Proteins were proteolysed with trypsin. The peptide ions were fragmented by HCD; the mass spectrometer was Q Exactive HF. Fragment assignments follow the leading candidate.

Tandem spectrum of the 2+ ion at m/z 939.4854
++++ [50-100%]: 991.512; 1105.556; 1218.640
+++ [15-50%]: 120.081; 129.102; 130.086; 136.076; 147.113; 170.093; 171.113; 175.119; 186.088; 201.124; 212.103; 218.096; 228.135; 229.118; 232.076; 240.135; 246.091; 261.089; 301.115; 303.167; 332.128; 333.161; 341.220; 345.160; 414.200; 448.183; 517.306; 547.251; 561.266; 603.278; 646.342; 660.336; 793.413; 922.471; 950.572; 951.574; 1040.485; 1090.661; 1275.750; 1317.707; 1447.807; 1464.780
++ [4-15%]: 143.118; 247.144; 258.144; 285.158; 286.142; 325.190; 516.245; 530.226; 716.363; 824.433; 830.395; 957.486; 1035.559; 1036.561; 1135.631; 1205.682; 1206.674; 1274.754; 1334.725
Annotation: y1 = 147.113; y5 = 646.342; y6 = 793.413; y8 = 991.512; y9 = 1105.556; y10 = 1218.640; y11 = 1317.707; y12 = 1464.780; b2 = 229.118; b3 = 286.142; b4 = 414.200; b5 = 561.266; b6 = 660.336; y1-H2O = 129.102; y1-NH3 = 130.086; a2 = 201.124; a3 = 258.144; int. DGQ = 301.115; int. INP = 325.190; int. DGQF = 448.183; int. PTFEQ = 603.278; int. PTFEQL = 716.363; imm F = 120.081
Putative peptide: IDGQFVINPTFEQLEK
Certainty: very high, 99%
Also possible: -
Mods: none
Molecular formula: C86H132N20O27
Theoretical neutral mass: 1876.9571 Da
Precursor error: -0.4 ppm
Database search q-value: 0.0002
Measured neutral mass: 1876.956 Da
Order taken from the database: I1-D2, P9-T10, E12-E15
Probable second peptide in the scan: NMVADAPNLPGILGATPPK (2+, m/z 938.50): b2 = 246.091; y3 = 341.220; b3 = 345.160; y10 = 950.572; y13 = 1274.754